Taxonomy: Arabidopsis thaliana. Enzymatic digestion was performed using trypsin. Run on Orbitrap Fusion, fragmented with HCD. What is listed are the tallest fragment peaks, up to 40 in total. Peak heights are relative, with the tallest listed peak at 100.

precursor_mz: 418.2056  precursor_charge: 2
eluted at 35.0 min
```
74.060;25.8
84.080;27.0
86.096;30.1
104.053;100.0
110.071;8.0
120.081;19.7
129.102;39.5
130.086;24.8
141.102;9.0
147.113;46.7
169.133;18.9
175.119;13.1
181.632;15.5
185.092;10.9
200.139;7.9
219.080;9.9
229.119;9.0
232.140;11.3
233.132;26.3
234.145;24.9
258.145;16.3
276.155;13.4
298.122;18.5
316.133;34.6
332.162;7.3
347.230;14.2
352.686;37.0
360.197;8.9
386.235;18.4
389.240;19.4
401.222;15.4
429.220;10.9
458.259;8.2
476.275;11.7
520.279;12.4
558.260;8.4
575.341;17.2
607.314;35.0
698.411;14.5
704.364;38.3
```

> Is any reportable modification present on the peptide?
No, none to report.

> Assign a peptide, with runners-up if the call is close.
1) MPSMIEK (99%)

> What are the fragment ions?
84.080 → K-NH3 immonium
86.096 → L/I immonium
104.053 → M immonium
129.102 → y1-H2O
130.086 → y1-NH3
147.113 → y1
185.092 → int PS
219.080 → int SM
258.145 → y2-H2O
276.155 → y2
298.122 → b3-H2O
316.133 → b3
332.162 → int SMI
352.686 → y6(2+)
389.240 → y3
429.220 → int PSMI
520.279 → y4
558.260 → int PSMIE
607.314 → y5
704.364 → y6

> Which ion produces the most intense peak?
The ion M immonium accounts for m/z 104.053: the immonium ion of methionine.

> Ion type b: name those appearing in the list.
b3.